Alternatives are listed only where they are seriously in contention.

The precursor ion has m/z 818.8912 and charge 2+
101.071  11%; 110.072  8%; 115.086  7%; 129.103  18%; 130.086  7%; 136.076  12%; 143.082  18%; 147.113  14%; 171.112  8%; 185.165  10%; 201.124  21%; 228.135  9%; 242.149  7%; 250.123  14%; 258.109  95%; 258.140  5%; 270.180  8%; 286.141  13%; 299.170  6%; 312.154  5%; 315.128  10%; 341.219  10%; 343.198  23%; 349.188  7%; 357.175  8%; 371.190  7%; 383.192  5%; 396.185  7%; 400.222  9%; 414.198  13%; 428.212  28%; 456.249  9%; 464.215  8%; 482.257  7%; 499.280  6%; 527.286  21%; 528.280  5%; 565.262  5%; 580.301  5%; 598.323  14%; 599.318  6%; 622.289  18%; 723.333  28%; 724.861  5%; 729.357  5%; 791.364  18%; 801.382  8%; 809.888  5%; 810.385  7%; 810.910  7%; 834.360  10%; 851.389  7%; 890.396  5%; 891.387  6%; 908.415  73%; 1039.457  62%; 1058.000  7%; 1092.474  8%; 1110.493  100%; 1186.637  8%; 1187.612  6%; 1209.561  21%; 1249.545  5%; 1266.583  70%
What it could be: {"AADIGVAMGQTGTDVCK": "high"}
Modifications: none; Formula: C66H113N19O25S2; Monoisotopic mass: 1635.7596 Da; Mass error: +5.0 ppm; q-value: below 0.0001; From protein: Calcium-transporting ATPase type 2C member 1 (Atp2c1, Q80XR2); Stretches of unproven order: none
Peak identities: Q immonium at 101.071, a2 at 115.086, y1-18 at 129.103, y1-17 at 130.086, b2 at 143.082, y1 at 147.113, internal IG at 171.112, internal GVA at 228.135, y2 at 250.123, b3 at 258.109, internal IGV at 270.180, internal DIG at 286.141, internal IGVA at 341.219, a4 at 343.198, y3 at 349.188, internal ADIG at 357.175, b4 at 371.190, a5 at 400.222, b5 at 428.212, y4 at 464.215, b6 at 527.286, y5 at 565.262, b7-18 at 580.301, b7 at 598.323, y6 at 622.289, y7 at 723.333, b8 at 729.357, prec-18(2+) at 809.888, prec-17(2+) at 810.385, y8-17 at 834.360, y8 at 851.389, y9-18 at 890.396, y9-17 at 891.387, y9 at 908.415, y10 at 1039.457, y11-18 at 1092.474, y11 at 1110.493, y12 at 1209.561, y13-17 at 1249.545, y13 at 1266.583

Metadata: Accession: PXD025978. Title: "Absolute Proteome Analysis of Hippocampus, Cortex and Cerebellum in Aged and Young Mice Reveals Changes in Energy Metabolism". The sample is from Mus musculus. Recorded for this sample: strain: C57BL/10J; extract: SDS lysate, MED FASP LysC and trypsin digest. Digestion was done with trypsin. Acquired on Q Exactive HF with HCD.